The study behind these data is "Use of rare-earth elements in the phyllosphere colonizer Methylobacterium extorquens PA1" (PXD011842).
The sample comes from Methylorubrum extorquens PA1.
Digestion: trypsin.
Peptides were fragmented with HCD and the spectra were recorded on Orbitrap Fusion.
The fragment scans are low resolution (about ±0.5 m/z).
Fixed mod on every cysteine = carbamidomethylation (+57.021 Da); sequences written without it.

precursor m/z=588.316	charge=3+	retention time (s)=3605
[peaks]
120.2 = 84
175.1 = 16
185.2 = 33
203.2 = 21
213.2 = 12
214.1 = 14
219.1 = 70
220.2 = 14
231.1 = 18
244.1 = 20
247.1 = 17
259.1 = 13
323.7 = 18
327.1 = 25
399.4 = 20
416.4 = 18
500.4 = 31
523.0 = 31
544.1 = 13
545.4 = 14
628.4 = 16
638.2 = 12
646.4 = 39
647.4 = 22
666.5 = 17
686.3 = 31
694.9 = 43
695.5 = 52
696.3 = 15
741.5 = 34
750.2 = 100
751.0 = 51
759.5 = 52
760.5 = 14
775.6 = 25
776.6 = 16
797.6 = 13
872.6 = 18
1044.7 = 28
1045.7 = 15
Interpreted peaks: 175.1 = y1 +R, 416.4 = y3 +LK, 545.4 = y4 +E, 646.4 = y5 +T, 323.7 = y5^2+, 759.5 = y6 +L, 872.6 = y7 +L, 1044.7 = y9 +GD, 523.0 = y9^2+, 638.2 = y11^2+ +TE, 666.5 = y12^2+ +G, 694.9 = y13^2+ +G, 247.1 = b2 +VF, 628.4 = y5-H2O, 219.1 = a2, 120.2 = F immonium, 647.4 = y5 iso1, 760.5 = y6 iso1, 1045.7 = y9 iso1
First choice: VFQGGTEGDLLTELKR
Probability: 99%
Calculated monoisotopic mass: 1761.9261 Da
Measured neutral mass: 1761.926 Da